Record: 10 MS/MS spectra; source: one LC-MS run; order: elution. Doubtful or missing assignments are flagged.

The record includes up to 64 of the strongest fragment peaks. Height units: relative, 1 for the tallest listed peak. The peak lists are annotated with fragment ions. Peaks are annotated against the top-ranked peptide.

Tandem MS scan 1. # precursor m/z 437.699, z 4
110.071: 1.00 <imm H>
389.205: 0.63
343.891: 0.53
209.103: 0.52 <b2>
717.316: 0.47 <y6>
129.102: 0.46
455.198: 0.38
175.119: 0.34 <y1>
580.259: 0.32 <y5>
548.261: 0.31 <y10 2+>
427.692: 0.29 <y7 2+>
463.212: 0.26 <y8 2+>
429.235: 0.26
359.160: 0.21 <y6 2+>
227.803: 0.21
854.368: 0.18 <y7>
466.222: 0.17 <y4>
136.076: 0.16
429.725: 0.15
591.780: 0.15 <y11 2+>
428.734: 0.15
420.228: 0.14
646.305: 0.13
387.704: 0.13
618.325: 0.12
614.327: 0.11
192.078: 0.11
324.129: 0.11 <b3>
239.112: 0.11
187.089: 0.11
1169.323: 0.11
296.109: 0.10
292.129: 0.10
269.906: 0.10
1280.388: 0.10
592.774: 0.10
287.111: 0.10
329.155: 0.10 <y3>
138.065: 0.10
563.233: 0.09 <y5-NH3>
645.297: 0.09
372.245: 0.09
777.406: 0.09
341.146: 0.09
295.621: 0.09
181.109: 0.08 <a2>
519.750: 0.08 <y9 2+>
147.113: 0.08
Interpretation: AHDNQSGLAHHNHD[-18.0106]GR [85%]
Share of listed intensity explained: 47%
Backbone bonds with an ion: 12 of 15
Precursor neutral mass: 1746.767 Da
Residues whose order the peaks leave open: A1-H2, N4-Q5, D14-G15

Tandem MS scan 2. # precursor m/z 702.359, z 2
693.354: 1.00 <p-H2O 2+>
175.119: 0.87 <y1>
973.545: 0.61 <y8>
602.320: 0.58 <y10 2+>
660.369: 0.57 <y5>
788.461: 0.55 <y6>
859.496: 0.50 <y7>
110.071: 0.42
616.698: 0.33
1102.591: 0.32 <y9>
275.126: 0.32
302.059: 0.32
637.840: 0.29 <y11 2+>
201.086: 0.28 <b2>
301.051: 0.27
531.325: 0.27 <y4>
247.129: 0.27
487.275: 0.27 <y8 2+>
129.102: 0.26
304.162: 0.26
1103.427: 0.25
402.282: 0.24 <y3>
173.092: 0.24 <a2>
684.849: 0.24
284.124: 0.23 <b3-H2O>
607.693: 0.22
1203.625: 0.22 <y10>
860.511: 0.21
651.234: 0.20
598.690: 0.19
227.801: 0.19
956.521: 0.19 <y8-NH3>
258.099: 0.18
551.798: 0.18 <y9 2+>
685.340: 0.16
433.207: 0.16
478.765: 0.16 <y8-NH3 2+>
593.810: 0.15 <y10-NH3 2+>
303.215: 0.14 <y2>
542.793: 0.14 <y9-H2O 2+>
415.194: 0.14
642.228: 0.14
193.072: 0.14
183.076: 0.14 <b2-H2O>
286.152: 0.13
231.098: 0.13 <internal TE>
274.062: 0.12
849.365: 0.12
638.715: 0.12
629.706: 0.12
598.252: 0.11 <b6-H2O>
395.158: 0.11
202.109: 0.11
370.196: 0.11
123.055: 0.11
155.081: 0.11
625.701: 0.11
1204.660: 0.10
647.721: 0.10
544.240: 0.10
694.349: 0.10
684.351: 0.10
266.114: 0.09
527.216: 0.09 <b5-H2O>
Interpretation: Q[+0.9840]ATENAKEEVKR [99%]
Share of listed intensity explained: 56%
Backbone bonds with an ion: 11 of 11
Source protein: Elongation factor 1-gamma (Eef1g, Q9D8N0)
Residues: 126-137
Precursor neutral mass: 1402.703 Da
Residues whose order the peaks leave open: none

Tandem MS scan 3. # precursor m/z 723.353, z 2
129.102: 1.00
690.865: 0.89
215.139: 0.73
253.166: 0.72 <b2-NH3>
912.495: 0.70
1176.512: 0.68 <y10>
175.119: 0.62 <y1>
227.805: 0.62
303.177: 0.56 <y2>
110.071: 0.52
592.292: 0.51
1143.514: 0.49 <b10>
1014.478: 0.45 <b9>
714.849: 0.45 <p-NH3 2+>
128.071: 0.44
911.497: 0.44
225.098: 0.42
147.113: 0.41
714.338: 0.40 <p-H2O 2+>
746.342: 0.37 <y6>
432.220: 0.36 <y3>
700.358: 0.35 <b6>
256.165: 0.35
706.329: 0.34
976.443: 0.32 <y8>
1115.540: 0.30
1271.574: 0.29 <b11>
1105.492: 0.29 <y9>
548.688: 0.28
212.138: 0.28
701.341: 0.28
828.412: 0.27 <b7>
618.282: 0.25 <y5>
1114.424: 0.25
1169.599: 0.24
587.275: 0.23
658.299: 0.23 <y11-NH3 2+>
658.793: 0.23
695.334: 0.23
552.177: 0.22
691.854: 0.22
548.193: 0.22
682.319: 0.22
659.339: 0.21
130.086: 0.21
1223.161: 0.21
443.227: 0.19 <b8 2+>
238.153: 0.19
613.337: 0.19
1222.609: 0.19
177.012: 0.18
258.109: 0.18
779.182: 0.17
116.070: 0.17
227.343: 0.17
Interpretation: LRAETEQGEQ[+0.9840]QR [95%]
Share of listed intensity explained: 37%
Backbone bonds with an ion: 9 of 11
Source protein: Plectin (Plec, Q9QXS1)
Residues: 1863-1874
Precursor neutral mass: 1444.691 Da
Residues whose order the peaks leave open: L1-R2, T5-E6

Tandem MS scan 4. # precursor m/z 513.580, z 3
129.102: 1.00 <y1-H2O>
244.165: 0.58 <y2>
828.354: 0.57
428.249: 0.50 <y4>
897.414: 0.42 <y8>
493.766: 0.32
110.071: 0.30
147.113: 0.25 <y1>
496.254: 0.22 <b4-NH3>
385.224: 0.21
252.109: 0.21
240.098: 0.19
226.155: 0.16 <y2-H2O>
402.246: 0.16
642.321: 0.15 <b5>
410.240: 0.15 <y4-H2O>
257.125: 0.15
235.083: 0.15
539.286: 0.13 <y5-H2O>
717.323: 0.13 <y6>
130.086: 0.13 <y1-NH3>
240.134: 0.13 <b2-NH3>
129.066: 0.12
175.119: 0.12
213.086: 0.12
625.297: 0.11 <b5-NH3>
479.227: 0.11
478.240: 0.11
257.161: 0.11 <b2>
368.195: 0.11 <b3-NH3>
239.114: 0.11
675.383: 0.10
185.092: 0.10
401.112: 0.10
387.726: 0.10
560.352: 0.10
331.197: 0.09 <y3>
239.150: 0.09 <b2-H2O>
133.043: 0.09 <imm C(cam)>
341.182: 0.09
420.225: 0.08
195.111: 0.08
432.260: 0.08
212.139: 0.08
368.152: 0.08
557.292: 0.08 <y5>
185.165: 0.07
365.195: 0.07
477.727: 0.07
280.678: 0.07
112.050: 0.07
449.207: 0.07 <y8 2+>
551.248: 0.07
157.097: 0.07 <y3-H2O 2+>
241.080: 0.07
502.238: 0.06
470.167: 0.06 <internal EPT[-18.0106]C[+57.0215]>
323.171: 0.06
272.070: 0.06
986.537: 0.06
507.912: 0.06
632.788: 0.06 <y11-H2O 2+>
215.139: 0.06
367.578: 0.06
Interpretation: KQQQEPT[-18.0106]C[+57.0215]EPSPK [90%]
Share of listed intensity explained: 50%
Backbone bonds with an ion: 8 of 12
Source protein: High mobility group protein HMGI-C (Hmga2, P52927)
Residues: 34-46
Precursor neutral mass: 1537.718 Da
Residues whose order the peaks leave open: K1-Q2, Q3-E5, P6-T7

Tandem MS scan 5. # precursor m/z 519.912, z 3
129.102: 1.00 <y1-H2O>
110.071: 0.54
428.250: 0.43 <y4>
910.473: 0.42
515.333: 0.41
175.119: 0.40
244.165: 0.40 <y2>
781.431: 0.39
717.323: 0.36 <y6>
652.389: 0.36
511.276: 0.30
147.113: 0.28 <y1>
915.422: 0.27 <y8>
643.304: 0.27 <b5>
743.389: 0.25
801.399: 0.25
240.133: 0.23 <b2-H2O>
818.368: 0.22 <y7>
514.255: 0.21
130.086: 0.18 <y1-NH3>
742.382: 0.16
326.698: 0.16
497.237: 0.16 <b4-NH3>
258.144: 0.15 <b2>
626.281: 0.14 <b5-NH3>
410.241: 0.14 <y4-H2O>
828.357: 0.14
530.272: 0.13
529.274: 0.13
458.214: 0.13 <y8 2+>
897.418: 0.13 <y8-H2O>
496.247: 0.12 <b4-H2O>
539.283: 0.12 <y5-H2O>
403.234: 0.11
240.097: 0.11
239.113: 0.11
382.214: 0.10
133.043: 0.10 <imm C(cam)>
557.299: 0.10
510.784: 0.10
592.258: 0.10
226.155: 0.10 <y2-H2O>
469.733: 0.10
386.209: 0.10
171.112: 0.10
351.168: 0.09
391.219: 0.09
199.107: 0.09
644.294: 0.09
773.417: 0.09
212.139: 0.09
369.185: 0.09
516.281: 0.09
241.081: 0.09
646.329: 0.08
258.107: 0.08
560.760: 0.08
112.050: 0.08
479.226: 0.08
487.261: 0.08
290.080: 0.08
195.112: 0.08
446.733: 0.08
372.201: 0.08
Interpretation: KQ[+0.9840]QQEPTC[+57.0215]EPSPK [85%] / KQQ[+0.9840]QEPTC[+57.0215]EPSPK [10%]
These differ only in where the modification sits.
Share of listed intensity explained: 42%
Backbone bonds with an ion: 7 of 12
Source protein: High mobility group protein HMGI-C (Hmga2, P52927)
Residues: 34-46
Precursor neutral mass: 1556.714 Da
Residues whose order the peaks leave open: K1-Q2, Q3-E5, C8-E9, P10-S11

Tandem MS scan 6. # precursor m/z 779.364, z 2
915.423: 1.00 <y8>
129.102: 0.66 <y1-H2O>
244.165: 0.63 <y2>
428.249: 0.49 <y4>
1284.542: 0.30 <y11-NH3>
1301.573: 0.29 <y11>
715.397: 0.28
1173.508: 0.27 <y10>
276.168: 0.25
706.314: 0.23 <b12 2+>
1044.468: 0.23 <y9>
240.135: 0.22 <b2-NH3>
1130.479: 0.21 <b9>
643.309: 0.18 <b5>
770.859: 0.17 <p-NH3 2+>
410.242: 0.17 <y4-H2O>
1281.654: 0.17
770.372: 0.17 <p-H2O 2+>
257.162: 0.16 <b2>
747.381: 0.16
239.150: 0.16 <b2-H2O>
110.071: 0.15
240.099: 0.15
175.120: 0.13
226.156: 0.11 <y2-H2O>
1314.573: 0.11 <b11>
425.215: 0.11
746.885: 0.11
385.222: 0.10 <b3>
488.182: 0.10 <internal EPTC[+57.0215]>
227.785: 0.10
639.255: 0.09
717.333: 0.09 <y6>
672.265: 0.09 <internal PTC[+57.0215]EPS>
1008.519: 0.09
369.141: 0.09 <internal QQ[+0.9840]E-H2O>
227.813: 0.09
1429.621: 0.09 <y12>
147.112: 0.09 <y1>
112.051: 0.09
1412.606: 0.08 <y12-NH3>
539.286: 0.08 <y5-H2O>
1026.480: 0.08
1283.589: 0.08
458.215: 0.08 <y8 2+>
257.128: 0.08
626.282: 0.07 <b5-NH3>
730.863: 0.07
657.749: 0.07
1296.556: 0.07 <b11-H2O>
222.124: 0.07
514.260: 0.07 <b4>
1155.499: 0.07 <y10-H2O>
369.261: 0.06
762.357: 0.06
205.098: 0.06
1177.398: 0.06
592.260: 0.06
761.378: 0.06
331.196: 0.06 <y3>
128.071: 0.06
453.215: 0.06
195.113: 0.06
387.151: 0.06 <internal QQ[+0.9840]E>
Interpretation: KQQQ[+0.9840]EPTC[+57.0215]EPSPK [99%]
Share of listed intensity explained: 70%
Backbone bonds with an ion: 10 of 12
Source protein: High mobility group protein HMGI-C (Hmga2, P52927)
Residues: 34-46
Precursor neutral mass: 1556.713 Da
Residues whose order the peaks leave open: P6-T7, C8-E9

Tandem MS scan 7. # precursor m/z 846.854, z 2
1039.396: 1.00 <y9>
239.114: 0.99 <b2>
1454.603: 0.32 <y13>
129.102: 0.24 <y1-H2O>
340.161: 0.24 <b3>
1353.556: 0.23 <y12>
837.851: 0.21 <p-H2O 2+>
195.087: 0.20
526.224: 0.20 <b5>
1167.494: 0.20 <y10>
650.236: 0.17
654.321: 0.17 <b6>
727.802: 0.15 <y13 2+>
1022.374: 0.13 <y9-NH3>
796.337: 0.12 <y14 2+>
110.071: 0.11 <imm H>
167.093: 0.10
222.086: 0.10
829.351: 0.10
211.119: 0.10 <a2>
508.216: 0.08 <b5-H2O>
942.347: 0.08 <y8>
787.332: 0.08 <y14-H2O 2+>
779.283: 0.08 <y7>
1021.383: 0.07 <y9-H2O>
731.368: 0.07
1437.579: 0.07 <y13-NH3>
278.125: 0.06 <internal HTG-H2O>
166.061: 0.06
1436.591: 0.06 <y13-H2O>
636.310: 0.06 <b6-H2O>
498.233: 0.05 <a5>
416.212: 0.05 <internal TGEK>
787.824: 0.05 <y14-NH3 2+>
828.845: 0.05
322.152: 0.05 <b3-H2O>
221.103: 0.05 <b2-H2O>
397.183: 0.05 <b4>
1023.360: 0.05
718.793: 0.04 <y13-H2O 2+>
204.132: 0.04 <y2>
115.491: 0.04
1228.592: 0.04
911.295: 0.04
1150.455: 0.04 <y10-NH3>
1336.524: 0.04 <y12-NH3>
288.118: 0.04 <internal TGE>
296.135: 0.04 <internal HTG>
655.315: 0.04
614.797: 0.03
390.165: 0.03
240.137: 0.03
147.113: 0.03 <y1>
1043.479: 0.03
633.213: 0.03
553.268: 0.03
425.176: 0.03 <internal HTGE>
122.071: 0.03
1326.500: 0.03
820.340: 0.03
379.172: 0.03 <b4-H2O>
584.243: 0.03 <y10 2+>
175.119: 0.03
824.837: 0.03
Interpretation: THTGEKPYGC[+57.0215]SE[-18.0106]C[+57.0215]GK [45%] / THTGEKPYGC[+57.0215]S[-18.0106]EC[+57.0215]GK [40%]
These differ only in where the modification sits.
Source protein: Myocardial ischemic preconditioning up-regulated protein 1 (BC024063, A0A1W2P7G7)
Residues: 183-197
Precursor neutral mass: 1691.693 Da

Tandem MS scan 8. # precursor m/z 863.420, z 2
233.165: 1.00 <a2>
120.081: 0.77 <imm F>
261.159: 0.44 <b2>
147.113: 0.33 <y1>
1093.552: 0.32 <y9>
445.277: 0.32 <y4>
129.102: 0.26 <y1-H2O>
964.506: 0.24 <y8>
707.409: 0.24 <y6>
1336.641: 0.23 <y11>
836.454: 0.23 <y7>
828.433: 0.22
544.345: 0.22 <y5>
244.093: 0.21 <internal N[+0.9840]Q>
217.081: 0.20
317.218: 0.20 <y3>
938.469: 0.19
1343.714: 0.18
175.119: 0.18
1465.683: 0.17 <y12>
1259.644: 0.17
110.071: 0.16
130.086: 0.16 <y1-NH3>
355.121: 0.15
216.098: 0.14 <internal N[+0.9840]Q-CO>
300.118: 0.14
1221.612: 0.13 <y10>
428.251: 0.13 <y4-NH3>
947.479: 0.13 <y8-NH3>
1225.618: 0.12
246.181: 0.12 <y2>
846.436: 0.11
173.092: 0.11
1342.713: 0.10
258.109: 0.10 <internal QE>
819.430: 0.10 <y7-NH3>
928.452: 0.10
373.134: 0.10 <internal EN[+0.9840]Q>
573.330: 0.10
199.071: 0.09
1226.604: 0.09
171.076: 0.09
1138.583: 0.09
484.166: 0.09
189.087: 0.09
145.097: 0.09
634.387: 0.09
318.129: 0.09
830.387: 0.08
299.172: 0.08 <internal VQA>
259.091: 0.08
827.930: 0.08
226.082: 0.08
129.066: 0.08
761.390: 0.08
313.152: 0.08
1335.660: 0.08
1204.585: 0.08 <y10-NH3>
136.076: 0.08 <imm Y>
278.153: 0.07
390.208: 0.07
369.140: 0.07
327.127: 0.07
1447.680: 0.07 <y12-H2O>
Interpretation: FLEN[+0.9840]QEQEYVQAVK [98%]
Share of listed intensity explained: 62%
Backbone bonds with an ion: 12 of 13
Source protein: Annexin A1 (Anxa1, P10107)
Residues: 13-26
Precursor neutral mass: 1724.825 Da
Residues whose order the peaks leave open: F1-L2

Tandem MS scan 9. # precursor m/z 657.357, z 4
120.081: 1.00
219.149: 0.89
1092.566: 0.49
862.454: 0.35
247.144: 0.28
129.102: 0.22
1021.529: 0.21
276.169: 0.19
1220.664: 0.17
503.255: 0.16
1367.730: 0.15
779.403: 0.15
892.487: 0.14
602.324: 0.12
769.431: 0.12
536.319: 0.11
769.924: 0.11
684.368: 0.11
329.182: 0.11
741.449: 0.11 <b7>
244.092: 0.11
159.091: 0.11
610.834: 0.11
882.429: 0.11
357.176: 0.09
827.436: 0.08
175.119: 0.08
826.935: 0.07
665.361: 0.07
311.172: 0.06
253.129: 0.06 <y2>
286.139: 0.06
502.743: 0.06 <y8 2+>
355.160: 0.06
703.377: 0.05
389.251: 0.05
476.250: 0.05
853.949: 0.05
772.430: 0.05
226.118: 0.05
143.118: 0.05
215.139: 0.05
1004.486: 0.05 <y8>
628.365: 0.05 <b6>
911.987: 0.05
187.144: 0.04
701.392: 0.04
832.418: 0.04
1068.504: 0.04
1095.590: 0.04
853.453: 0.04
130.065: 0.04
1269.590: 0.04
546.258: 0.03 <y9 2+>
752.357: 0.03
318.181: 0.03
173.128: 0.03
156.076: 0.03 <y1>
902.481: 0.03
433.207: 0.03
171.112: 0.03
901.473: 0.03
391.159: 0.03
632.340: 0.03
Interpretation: KGELSIIPQEITLLSPC[+57.0215]LHMLPH [85%]
Share of listed intensity explained: 5%
Backbone bonds with an ion: 6 of 22
Source protein: Lysine--tRNA ligase (Kars1, Q99MN1)
Residues: 191-213
Precursor neutral mass: 2625.399 Da
Peptide ends: one end was not made by the enzyme
Residues whose order the peaks leave open: K1-I6, P8-L14, P16-L21

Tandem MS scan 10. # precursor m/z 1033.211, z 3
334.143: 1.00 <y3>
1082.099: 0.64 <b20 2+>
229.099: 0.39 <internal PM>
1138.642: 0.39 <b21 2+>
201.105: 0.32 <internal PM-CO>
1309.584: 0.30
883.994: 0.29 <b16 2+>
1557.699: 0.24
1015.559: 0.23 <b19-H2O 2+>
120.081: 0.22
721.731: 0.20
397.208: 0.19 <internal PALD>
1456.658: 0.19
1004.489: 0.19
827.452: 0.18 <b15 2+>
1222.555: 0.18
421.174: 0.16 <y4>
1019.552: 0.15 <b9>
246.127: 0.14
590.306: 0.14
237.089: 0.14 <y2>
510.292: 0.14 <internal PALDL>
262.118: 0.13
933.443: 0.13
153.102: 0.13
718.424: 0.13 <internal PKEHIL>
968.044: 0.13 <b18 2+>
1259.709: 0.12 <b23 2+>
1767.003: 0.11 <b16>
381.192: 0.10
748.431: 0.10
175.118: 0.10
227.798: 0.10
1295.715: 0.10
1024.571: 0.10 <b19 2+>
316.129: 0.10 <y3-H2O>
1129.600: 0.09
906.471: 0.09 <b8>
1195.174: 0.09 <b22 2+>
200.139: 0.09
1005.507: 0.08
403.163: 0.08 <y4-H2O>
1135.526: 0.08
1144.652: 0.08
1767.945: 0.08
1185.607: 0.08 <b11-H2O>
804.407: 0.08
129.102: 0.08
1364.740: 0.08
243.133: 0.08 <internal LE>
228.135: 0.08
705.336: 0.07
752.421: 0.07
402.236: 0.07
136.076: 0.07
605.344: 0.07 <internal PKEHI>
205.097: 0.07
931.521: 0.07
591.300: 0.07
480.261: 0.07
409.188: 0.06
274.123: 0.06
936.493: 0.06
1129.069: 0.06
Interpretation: DSVPKEHILPSLSHLLPALDLLEASSPMS selected as M+1 [90%]
Share of listed intensity explained: 55%
Backbone bonds with an ion: 13 of 28
Source protein: Haloacid dehalogenase-like hydrolase domain-containing protein 3 (Hdhd3, Q9CYW4)
Residues: 223-251
Precursor neutral mass: 3096.611 Da (M+1 peak)
Residues whose order the peaks leave open: D1-I8, P10-L15, P17-A18, A24-S25, M28-S29

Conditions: Biological source: Mus musculus. The proteins were cleaved with trypsin. Recorded with HCD fragmentation (instrument: Orbitrap Exploris 480).